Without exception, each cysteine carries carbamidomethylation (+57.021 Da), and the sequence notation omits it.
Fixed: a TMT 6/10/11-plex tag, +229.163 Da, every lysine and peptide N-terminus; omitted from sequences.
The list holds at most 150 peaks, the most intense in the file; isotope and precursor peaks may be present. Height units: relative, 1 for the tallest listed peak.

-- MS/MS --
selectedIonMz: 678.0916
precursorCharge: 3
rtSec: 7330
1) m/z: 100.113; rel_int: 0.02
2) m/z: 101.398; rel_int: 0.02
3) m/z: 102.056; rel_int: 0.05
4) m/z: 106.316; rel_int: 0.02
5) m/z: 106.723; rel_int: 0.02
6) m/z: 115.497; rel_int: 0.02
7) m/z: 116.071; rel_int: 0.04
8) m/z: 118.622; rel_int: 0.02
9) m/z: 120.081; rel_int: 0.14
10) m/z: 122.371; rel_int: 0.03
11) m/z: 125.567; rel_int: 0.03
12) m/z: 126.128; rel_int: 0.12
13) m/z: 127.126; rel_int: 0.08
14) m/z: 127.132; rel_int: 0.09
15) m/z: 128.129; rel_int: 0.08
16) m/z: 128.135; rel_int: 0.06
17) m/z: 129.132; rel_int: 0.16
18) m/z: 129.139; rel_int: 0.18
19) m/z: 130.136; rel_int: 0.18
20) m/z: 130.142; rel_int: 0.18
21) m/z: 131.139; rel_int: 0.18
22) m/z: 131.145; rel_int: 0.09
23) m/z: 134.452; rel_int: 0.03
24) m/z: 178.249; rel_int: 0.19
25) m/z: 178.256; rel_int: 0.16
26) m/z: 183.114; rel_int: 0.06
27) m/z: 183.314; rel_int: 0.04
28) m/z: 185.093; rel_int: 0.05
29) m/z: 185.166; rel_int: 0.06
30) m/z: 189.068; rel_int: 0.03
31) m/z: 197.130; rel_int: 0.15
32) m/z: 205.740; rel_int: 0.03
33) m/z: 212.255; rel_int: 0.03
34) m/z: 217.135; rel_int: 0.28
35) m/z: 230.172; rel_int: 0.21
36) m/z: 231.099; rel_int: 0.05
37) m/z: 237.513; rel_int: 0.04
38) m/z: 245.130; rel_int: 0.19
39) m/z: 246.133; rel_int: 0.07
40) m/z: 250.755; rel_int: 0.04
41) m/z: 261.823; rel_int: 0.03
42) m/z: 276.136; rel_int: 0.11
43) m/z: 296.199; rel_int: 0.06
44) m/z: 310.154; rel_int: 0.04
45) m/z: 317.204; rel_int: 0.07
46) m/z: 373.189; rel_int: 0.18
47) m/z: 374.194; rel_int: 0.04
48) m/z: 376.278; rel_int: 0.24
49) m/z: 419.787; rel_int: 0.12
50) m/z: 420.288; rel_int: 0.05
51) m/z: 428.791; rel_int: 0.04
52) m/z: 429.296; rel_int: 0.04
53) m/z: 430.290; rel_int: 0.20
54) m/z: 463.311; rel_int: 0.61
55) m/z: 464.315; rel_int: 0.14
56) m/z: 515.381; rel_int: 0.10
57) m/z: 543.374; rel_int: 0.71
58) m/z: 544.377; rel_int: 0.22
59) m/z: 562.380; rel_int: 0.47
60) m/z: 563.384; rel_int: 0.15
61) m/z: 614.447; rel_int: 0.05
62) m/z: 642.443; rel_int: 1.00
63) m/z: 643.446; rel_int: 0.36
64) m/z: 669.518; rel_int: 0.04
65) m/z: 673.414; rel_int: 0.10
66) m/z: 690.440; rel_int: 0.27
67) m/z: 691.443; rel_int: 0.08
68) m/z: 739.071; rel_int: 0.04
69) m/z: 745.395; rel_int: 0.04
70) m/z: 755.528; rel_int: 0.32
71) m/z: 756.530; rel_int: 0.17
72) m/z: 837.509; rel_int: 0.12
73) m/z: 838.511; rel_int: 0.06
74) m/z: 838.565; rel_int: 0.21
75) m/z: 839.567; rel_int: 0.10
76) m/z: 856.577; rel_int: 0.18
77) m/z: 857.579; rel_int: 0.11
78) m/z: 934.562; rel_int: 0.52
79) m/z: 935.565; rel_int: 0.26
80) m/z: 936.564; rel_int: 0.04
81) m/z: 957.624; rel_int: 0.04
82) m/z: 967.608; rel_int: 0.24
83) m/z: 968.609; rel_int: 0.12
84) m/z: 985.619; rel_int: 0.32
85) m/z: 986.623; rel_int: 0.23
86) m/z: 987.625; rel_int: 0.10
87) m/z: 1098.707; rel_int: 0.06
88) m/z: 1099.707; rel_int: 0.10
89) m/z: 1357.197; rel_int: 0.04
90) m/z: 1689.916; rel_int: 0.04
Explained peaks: 376.28 (y1 +K), 463.31 (y2 +S), 562.38 (y3 +V), 690.44 (y4 +Q), 837.51 (y5 +F), 934.56 (y6 +P), 317.20 (b1 +S), 430.29 (b2 +L), 543.37 (b3 +I), 642.44 (b4 +V), 755.53 (b5 +I), 856.58 (b6 +T), 985.62 (b7 +E), 1098.71 (b8 +I), 673.41 (y4-NH3), 838.57 (b6-H2O), 967.61 (b7-H2O), 515.38 (a3), 614.45 (a4), 957.62 (a7), 217.14 (internal PF-CO), 231.10 (internal TE), 245.13 (internal PF), 276.14 (internal FQ), 373.19 (internal PFQ), 102.06 (imm E), 120.08 (imm F), 230.17 (whole tag), 126.13 (reporter ion), 127.13 (reporter ion), 127.13 (reporter ion), 128.13 (reporter ion), 128.14 (reporter ion), 129.13 (reporter ion), 129.14 (reporter ion), 130.14 (reporter ion), 130.14 (reporter ion), 131.14 (reporter ion), 131.15 (reporter ion), 246.13 (internal PF M+1), 374.19 (internal PFQ M+1), 464.32 (y2 M+1), 544.38 (b3 M+1), 563.38 (y3 M+1), 643.45 (b4 M+1), 691.44 (y4 M+1), 756.53 (b5 M+1), 838.51 (y5 M+1), 839.57 (b6-H2O M+1), 857.58 (b6 M+1), 935.57 (y6 M+1), 936.56 (y6 M+2), 968.61 (b7-H2O M+1), 986.62 (b7 M+1), 987.63 (b7 M+2)
Ranked matches: {"SLIVITEIPFQVSK": "almost certain, 99%"}
Chemical formula: C90[13C]8H164N18[15N]2O25; Theoretical neutral mass: 2031.2386 Da; Organism: Desulfitobacterium hafniense; Neutral mass: 2031.253 Da

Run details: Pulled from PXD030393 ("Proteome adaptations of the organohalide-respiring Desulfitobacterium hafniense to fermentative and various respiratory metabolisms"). The sample under study is from Desulfitobacterium hafniense DCB-2. The sample: strain: DCB-2; material: cells; extract: OFF-Gel peptide fraction; fraction: 07. Digest: trypsin. Run on Orbitrap Fusion Lumos, fragmented with HCD.